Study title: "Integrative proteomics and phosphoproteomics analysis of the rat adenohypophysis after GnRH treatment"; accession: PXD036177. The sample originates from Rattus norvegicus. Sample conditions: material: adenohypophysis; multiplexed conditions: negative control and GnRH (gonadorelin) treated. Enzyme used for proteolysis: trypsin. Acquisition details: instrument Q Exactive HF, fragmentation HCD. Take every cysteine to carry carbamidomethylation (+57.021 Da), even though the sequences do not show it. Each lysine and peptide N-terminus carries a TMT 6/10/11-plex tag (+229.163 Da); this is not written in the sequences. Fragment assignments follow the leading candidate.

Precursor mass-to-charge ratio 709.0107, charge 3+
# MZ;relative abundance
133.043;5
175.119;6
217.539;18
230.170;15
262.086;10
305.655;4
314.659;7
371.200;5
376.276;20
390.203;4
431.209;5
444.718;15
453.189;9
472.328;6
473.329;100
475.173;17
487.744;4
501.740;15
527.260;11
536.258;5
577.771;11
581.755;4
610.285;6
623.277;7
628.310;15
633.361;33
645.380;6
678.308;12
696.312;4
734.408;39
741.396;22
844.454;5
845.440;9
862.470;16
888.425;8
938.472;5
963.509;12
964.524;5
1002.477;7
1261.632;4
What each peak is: {"376.276": "y1 +K", "473.329": "y2 +P", "633.361": "y3 +C", "734.408": "y4 +T", "862.470": "y5 +Q", "963.509": "y6 +T", "390.203": "b1 +C", "527.260": "b2 +H", "628.310": "b3 +T", "314.659": "b3²⁺", "741.396": "b4 +I", "371.200": "b4²⁺", "888.425": "b5 +M[Oxidation]", "444.718": "b5²⁺", "1002.477": "b6 +N", "501.740": "b6²⁺", "581.755": "b7²⁺ +C", "696.312": "b9²⁺ +TQ", "844.454": "y5-H2O", "845.440": "y5-NH3", "305.655": "b3-H2O²⁺", "938.472": "b6-CH4SO", "623.277": "b8-H2O²⁺", "262.086": "int. M[Oxidation]N", "133.043": "Imm-C(cam)", "230.170": "whole tag"}
Candidate sequences:
1. CHTIM[Oxidation]NCTQTCPK (confidence 99%)
Elemental formula: C80[13C]8H147N23[15N]2O27S4
Share of listed intensity explained: 78%
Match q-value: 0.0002
Order not fixed by the main ion series: none